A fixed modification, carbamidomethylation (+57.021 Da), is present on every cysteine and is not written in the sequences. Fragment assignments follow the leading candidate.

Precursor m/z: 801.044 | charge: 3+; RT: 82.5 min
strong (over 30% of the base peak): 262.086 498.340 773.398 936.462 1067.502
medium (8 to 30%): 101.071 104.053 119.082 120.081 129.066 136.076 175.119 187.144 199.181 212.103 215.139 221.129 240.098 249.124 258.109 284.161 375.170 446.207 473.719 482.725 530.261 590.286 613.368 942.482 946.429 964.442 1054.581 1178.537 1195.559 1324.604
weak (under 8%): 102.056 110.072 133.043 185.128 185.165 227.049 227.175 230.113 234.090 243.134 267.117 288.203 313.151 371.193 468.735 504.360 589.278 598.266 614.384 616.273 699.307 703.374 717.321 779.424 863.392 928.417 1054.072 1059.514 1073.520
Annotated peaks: 175.119: y1, 288.203: y2, 498.340: y4, 613.368: y5, 773.398: y6, 936.462: y7, 468.735: y7(2+), 1067.502: y8, 1195.559: y9, 1324.604: y10, 262.086: b2, 375.170: b3, 446.207: b4, 863.392: b8, 964.442: b9, 1178.537: y9-17, 589.278: y9-18(2+), 616.273: b6-18, 717.321: b7-18, 946.429: b9-18, 1059.514: b10-18, 234.090: a2, 185.128: internal-IA, 187.144: internal-TI-28, 199.181: internal-LL-28, 212.103: internal-TQ-18, 215.139: internal-TI, 227.175: internal-LL, 230.113: internal-TQ, 240.098: internal-EQ-18, 243.134: internal-IE, 258.109: internal-EQ, 371.193: internal-IEQ, 101.071: Q immonium, 102.056: E immonium, 104.053: M immonium, 133.043: C(cam) immonium, 136.076: Y immonium
Peptide call: TCIASTTQTIEQMYCDPLLR, probability 99%
Mods: only the fixed ones
Monoisotopic mass: 2400.1124 Da
Share of listed intensity explained: 76%
Bond coverage: 14 of 19
Source protein: Ubiquitin carboxyl-terminal hydrolase 28 (USP28, Q96RU2)
Residues: 561-580
Organism: Homo sapiens

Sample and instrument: The biological source of the sample is Homo sapiens. Sample details: extract: whole proteome; method: triplex SILAC (light/medium/heavy), basic reversed-phase fractionation, Q Exactive; silac mix: light DMSO, medium lenalidomide 1 uM, heavy lenalidomide 10 uM; fraction: 09. Protease for the digest: trypsin. Fragment ions were generated by HCD.